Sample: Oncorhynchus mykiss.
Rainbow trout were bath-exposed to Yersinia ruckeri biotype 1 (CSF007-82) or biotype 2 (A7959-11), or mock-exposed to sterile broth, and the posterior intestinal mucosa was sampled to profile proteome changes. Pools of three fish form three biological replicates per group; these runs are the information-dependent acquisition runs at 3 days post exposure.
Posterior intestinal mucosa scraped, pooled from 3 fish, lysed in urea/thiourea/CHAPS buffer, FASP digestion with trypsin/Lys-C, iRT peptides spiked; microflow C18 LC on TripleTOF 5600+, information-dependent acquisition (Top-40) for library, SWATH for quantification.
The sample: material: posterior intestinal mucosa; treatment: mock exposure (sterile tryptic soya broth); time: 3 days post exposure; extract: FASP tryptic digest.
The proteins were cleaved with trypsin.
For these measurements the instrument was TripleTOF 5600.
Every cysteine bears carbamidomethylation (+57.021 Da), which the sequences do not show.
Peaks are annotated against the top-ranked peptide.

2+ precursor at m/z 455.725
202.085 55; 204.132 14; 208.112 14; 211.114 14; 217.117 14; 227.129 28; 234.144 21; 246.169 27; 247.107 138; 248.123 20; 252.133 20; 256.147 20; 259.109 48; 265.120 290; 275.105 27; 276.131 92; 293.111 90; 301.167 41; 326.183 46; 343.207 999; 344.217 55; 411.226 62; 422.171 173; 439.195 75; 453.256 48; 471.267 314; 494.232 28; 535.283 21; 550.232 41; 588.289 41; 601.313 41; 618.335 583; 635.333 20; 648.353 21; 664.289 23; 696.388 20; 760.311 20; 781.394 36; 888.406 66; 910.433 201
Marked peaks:
343.21: y3
471.27: y4
618.34: y5
781.39: y6
293.11: b2
326.18: y3-17
453.26: y4-18
422.17: b3-18
550.23: b4-18
265.12: a2
910.43: prec
276.13: internal FQ
439.20: internal YFQ
Proposed sequence: EYFQPAR, probability 0.99
Modifications: none; Molecular formula: C42H59N11O12; Calculated mass: 909.4345 Da; Share of listed intensity explained: 76%; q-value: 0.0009; Measured neutral mass: 909.435 Da; Residues the ladder does not order: P5-R7